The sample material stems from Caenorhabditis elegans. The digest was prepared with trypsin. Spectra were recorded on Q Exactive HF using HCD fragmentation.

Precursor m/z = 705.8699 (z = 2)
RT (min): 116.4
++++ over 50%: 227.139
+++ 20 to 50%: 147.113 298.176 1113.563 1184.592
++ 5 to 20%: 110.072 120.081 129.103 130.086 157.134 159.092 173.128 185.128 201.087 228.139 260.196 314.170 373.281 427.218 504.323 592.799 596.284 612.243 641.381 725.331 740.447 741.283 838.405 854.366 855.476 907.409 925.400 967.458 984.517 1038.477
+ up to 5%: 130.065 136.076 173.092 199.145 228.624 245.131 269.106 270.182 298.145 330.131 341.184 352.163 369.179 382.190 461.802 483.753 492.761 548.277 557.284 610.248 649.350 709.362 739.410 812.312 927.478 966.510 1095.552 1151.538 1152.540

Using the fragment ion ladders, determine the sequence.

Taking the precursor at m/z 705.8699 with its charge of 2+, we get a neutral mass of 1409.725 Da.

Take water plus a proton (19.018) as the start and read the y series from the C-terminus:
y1 147.113: +128.095 = K
y2 260.196: +113.083 = L/I
y3 373.281: +113.085 = L/I
y4 504.323: +131.042 = M
y5 641.381: +137.058 = H
y6 740.447: +99.066 = V
y7 855.476: +115.029 = D
y8 984.517: +129.041 = E
y9 1113.563: +129.046 = E
y10 1184.592: +71.029 = A
How far from the last y ion to MH+? 226.14 = a gap that this step does not resolve

b-ion series, N-terminus onward, starting at 1.007 (a proton):
b? 227.139: +226.132 = a gap that this step does not resolve
b? 298.176: +71.037 = A
b? 427.218: +129.042 = E
b? 907.409: +480.191 = a gap that this step does not resolve
b? 1151.538: +244.129 = a gap that could be F + P, or L/I + M
Step from the last b ion to MH+ less water: 241.18 = a gap that could be K + L/I

The steps fix <gap 226.132>AEEDVHMLLK, where a mass stands for residues that they leave open. Each L may be isoleucine.

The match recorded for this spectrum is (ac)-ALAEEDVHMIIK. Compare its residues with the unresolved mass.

The gap of 226.132 is (ac)-AL, calculated 226.132.
Peptide mass: 1409.722 Da (calculated).

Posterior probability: 0.99
Assignments: 110.072 (H immonium), 129.103 (y1-H2O), 130.086 (y1-NH3), 147.113 (y1), 157.134 (internal-LA-CO), 173.092 (internal-AE-CO), 185.128 (internal-LA), 199.145 (a2), 201.087 (internal-AE), 227.139 (b2), 245.131 (internal-MI), 260.196 (y2), 269.106 (internal-HM), 270.182 (a3), 298.176 (b3), 314.170 (internal-LAE), 330.131 (internal-AEE), 352.163 (internal-DVH), 373.281 (y3), 382.190 (internal-HMI), 427.218 (b4), 483.753 (y8-H2O 2+), 492.761 (y8 2+), 504.323 (y4), 548.277 (y9-H2O 2+), 557.284 (y9 2+), 592.799 (y10 2+), 641.381 (y5), 649.350 (y11 2+), 740.447 (y6), 855.476 (y7), 907.409 (b8), 966.510 (y8-H2O), 984.517 (y8), 1095.552 (y9-H2O), 1113.563 (y9), 1151.538 (b10), 1152.540 (b10 isotope), 1184.592 (y10)